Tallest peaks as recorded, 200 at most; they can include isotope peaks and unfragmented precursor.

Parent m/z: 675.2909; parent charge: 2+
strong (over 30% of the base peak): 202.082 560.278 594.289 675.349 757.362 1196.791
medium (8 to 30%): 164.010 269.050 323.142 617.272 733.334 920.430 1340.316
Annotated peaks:
b_2+	202.08
y_5+	594.29
y_6+	757.36
y_7+	920.43
Likeliest peptide: SNNNYYFGNEK (prob. 0.90)
Calculated mass: 1348.5684 Da
Mass error: -0.8 ppm
Matched intensity: 30%
Cleavages seen: 4 of 10
Order not fixed by the main ion series: S1-N2, F7-K11

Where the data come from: Peptides were generated by digestion with trypsin. MS/MS fragmentation: HCD.